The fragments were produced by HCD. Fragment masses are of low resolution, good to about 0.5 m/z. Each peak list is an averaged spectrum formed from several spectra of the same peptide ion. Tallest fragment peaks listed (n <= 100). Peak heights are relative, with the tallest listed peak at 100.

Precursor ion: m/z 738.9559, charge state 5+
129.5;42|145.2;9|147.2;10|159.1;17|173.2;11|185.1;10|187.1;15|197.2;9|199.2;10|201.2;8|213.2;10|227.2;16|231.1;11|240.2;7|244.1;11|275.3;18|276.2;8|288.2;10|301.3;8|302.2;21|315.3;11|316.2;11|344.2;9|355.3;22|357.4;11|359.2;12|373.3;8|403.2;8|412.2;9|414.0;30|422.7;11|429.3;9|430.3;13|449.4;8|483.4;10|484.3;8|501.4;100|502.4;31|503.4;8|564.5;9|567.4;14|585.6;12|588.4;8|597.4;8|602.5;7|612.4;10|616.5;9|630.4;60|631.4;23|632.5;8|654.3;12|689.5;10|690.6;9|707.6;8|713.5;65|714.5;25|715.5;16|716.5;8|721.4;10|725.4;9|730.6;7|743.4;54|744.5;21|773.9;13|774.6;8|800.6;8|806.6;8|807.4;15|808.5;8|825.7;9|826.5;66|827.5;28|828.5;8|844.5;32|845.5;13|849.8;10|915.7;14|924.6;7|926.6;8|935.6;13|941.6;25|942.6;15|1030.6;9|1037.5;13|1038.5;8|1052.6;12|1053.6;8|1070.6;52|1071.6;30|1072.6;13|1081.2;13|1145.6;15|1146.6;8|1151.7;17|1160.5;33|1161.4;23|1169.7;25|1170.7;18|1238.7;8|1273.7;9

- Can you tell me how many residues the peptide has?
  35 residues in total.

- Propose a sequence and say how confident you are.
  KGDEAELTADDAGVGTGSFKEESNLVEDLPDPEKK
Match confidence: near certain, 99%

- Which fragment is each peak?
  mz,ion
501.4,y4+
826.5,y7+
713.5,y6+
630.4,b6+
743.4,b7+
1070.6,y9+
1160.5,y21++
844.5,b8+
502.4,y4+ iso1
1071.6,y9+ iso1
414.0,y7++ or b8-H2O++
827.5,y7+ iso1
1169.7,y10+
714.5,y6+ iso1
941.6,y8+
631.4,b6+ iso1
744.5,b7+ iso1
1170.7,y10+ iso1
275.3,y2+
942.6,y8+ iso1
1145.6,b11+
430.3,b4+
1081.2,y19++
845.5,b8+ iso1
935.6,y16++
585.6,y10++
1052.6,y18++ or y9-H2O+
357.4,y6++
612.4,b6-H2O+
483.4,y4-H2O+ or b5-H2O+
147.2,y1+
1273.7,b13+ or y24++
616.5,y5+
725.4,b7-H2O+
1030.6,b10+
412.2,b4-H2O+
301.3,b3+
1146.6,b11+ iso1
924.6,y8-NH3+

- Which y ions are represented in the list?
  y1, y2, y4, y5, y6, y7, y8, y9, y10, y16, y19 and y21.

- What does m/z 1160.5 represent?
  That peak, m/z 1160.5, is y21++: the last 21 residues (GTGSFKEESNLVEDLPDPEKK), charge 2+.